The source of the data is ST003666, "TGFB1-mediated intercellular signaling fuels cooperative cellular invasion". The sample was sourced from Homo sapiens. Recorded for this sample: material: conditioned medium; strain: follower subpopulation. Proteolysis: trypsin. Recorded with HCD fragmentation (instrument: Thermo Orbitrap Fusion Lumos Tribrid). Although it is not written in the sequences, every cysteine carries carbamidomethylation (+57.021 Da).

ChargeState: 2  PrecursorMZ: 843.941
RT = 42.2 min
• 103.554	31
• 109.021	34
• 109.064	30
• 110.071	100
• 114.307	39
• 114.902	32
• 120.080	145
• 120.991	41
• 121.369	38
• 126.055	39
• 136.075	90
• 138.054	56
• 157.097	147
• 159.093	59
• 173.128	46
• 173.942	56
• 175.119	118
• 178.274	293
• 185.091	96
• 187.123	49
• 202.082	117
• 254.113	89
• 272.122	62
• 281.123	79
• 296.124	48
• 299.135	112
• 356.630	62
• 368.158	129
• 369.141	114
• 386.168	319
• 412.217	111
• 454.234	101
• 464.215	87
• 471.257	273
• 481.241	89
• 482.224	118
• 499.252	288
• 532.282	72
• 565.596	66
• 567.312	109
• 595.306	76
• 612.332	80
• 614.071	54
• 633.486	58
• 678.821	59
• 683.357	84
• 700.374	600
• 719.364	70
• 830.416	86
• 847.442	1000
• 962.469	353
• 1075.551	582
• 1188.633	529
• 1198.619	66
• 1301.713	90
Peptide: SPSNIILDFPAAGSAAR
Probability correct: 0.99
Other contenders: none
Modified residues: none
Formula: C74H119N21O24
Calculated monoisotopic mass: 1685.8737 Da
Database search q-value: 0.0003
Identified fragments:
imm F: 120.080
a2+: 157.097
y1+: 175.119
b2+: 185.091
internal SN: 202.082
b3-H2O+: 254.113
b3+: 272.122
internal PSN-H2O: 281.123
internal PSN: 299.135
b4-H2O+: 368.158
b4-NH3+: 369.141
b4+: 386.168
internal PSNI: 412.217
a5+: 471.257
b5-H2O+: 481.241
b5-NH3+: 482.224
b5+: 499.252
y6+: 532.282
b6-NH3+: 595.306
b6+: 612.332
y8+: 700.374
y9-NH3+: 830.416
y9+: 847.442
y10+: 962.469
y11+: 1075.551
y12+: 1188.633
y13+: 1301.713